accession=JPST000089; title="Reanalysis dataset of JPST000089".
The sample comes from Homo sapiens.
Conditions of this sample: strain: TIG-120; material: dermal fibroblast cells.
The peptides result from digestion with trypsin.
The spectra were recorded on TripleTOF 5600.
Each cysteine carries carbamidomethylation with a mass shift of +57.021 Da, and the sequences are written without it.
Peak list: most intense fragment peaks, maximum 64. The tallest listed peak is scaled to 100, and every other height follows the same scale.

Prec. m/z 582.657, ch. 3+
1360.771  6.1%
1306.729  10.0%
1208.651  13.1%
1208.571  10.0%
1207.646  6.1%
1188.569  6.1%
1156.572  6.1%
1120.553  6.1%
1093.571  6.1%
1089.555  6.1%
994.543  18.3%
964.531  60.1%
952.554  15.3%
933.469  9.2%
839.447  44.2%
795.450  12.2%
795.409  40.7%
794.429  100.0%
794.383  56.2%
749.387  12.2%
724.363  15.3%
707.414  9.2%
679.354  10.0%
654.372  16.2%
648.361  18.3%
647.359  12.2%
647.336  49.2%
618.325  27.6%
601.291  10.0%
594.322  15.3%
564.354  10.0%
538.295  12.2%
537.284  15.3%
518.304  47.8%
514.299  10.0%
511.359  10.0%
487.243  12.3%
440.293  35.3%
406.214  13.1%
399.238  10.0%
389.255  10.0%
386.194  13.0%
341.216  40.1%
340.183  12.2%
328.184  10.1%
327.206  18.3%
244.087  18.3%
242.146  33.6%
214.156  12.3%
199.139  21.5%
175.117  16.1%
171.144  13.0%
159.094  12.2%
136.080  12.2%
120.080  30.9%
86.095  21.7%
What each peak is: y1 (175.117), y3 (389.255), y5 (647.336), b4 (327.206), b5 (440.293), b7 (654.372), b9 (839.447), b10 (952.554), immonium L/I (86.095), immonium F (120.080)
Hits:
* VVGALVDQGIFEELTR - 0.99
Modifications: none | Molecular formula: C78H128N20O25 | Calculated mass: 1744.9359 Da | Intensity explained: 23% | Bonds covered: 8 of 15 | Protein match: TBC1 domain family member 9B (TBC1D9B, Q66K14) | Location: 632-647 | Species: Homo sapiens | Measured neutral mass: 1744.949 Da | Residues the ladder does not order: V1-A4, V6-D7, Q8-G9, L14-T15